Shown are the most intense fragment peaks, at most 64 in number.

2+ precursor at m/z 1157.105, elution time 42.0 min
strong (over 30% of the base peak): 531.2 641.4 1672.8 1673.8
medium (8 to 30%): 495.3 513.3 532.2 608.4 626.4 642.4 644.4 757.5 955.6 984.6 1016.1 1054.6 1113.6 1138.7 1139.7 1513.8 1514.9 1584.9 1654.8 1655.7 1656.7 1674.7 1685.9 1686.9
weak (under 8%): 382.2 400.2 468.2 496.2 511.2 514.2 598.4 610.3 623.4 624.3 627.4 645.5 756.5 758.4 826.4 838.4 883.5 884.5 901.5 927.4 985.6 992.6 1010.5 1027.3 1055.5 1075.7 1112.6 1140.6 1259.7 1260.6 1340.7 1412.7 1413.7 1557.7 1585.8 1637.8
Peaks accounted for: 641.4 = y6, 756.5 = y7 +D, 884.5 = y8 +K, 955.6 = y9 +A, 1054.6 = y10 +V, 1513.8 = y14, 757.5 = y14 2+, 1584.9 = y15 +A, 1685.9 = y16 +T, 1113.6 = y22 2+, 901.5 = b10, 1259.7 = b13 +NED, 1557.7 = b16 +VAK, 1672.8 = b17 +D, 623.4 = y6-H2O, 511.2 = b6-H2O, 610.3 = b7-H2O, 883.5 = b10-H2O, 1340.7 = b14-H2O, 1654.8 = b17-H2O, 400.2 = a5, 642.4 = y6 iso1, 1055.5 = y10 iso1, 1260.6 = b13 iso1, 1514.9 = y14 iso1, 1585.8 = y15 iso1, 1673.8 = b17 iso1, 1686.9 = y16 iso1
Candidates, best first:
#1 SPVSGTVTATNEDVAKDPGLINK (0.99)
Molecular formula: C98H165N27O37 | Theoretical neutral mass: 2312.1860 Da | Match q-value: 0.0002 | Source protein: Glycine cleavage system H protein (gcvH, A0A1E7YWM3) | Taxon: Acidithiobacillus caldus | Measured neutral mass: 2312.195 Da | Order not fixed by the main ion series: P2-V7, N11-D13, P18-K23

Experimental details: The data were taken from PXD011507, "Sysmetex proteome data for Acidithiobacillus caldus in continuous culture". The sample material stems from Acidithiobacillus caldus. Sample details: strain: DSM 8584; genome: GCF_000175575.2; setting: axenic continuous culture, 38 °C; medium: Mackintosh basal salt medium with 5 mM potassium tetrathionate, pH 2.0. Digestion of the proteins employed trypsin. Note that the data were acquired on LTQ Orbitrap Elite with CID fragmentation. Fragments were measured at unit resolution, so match them within 0.5 m/z.